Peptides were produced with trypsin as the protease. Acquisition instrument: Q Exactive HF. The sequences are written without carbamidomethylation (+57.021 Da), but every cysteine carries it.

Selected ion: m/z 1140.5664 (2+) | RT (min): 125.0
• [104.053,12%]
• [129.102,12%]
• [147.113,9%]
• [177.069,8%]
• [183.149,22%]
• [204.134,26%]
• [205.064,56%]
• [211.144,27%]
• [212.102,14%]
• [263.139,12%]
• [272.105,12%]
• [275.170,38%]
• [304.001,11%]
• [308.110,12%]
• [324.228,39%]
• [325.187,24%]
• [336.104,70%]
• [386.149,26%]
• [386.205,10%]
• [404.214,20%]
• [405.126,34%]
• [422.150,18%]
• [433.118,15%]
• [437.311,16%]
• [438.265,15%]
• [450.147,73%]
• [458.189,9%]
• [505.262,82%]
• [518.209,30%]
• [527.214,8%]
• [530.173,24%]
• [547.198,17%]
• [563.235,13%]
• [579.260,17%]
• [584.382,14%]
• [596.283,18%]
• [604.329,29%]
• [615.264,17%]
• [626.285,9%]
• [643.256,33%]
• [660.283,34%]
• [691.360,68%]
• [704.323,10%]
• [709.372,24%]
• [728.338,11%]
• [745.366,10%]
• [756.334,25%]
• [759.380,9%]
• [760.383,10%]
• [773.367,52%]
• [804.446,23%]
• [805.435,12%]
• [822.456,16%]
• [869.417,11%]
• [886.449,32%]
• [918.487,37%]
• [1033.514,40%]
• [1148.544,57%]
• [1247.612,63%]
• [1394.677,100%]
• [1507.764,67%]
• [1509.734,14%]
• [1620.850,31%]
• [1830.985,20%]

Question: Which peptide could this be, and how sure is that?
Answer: {"M[Oxidation]GMNPLLLFVDDNLSVTEAGK": "fairly high"}

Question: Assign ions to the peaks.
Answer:
imm(M): 104.053
y1-H2O: 129.102
y1: 147.113
a2: 177.069
int PL-CO: 183.149
y2: 204.134
b2: 205.064
int PL: 211.144
int NP: 212.102
b3-CH4SO: 272.105
y3: 275.170
a3: 308.110
int PLL: 324.228
int NPL: 325.187
b3: 336.104
b4-CH4SO: 386.149
y4-H2O: 386.205
y4: 404.214
a4: 422.150
b4-NH3: 433.118
int PLLL: 437.311
b4: 450.147
int DDNL: 458.189
y5: 505.262
b5-NH3: 530.173
b5: 547.198
int PLLLF: 584.382
b6-CH4SO: 596.283
y6: 604.329
b6-NH3: 643.256
b6: 660.283
y7: 691.360
b7-CH4SO: 709.372
b7-NH3: 756.334
b7: 773.367
y8: 804.446
b8-CH4SO: 822.456
b8-NH3: 869.417
b8: 886.449
y9: 918.487
b9: 1033.514
y11: 1148.544
b11: 1247.612
y13: 1394.677
y14: 1507.764
y15: 1620.850
y17: 1830.985